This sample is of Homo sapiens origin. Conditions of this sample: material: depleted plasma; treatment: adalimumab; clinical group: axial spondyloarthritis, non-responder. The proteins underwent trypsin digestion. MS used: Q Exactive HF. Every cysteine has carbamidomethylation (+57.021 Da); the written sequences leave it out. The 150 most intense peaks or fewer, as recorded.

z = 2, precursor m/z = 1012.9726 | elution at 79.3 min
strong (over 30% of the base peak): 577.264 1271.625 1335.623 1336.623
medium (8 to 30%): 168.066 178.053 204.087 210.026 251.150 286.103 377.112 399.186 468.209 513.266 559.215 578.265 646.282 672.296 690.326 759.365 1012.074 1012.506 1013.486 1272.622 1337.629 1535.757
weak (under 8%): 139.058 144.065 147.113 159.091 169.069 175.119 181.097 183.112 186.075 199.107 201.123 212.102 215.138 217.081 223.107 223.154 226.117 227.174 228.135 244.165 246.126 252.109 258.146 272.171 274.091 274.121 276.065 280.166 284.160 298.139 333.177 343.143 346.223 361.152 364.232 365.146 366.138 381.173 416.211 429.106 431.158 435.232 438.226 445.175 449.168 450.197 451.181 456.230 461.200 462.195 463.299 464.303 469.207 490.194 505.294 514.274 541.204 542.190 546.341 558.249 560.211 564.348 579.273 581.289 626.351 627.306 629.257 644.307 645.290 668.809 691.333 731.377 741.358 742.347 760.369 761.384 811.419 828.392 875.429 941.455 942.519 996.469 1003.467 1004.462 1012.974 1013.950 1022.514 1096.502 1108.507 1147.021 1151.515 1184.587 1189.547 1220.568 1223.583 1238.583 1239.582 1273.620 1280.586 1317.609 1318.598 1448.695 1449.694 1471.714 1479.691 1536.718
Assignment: TDCLSLPSFENAIPM[+15.9949]GEK
Match probability: 99%
Not ruled out: none in contention
Modified residues: oxidation on M15 | Formula: C86H137N21O31S2 | Calculated monoisotopic mass: 2023.9231 Da | Mass error: +3.7 ppm | Bond coverage: 11 of 17 | Protein: Complement factor H (CFH, P08603) | Protein's organism: Homo sapiens | Residues whose order the peaks leave open: T1-D2, S5-L6, S8-F9, A12-I13, P14-M15, G16-E17
Peak assignments:
y(5)	577.26
y(12)	1335.62
y(12) iso1	1336.62
y(12)-CH4SO	1271.63
y(5)-CH4SO	513.27
y(5) iso1	578.27
y(12)-CH4SO iso1	1272.62
y(14)-H2O 2+	759.37
b(3)	377.11
b(5)-H2O	559.22
internal PSFENA	646.28
b(6)-H2O	672.30
y(12) iso2	1337.63
b(2)	217.08
internal CL-CO	246.13
internal CL	274.12
y(11)	1238.58
y(1)	147.11
y(9)	1004.46
y(4)-CH4SO	416.21
internal LS	201.12
internal DC	276.07
internal CLS-H2O	343.14
internal CLS	361.15
y(12)-NH3	1318.60
y(5)-CH4SO iso1	514.27
y(7)	761.38
y(3)	333.18
internal PSFE	461.20
b(4)	490.19
y(12)-H2O	1317.61
internal PM[+15.9949]GE	431.16
y(12)-CH4SO iso2	1273.62
p 2+	1012.97
y(8)	875.43
internal FENA	462.20
y(11)-H2O	1220.57
y(11) iso1	1239.58
y(5) iso2	579.27
internal LS-H2O	183.11
y(6)-CH4SO	626.35
y(2)-H2O	258.15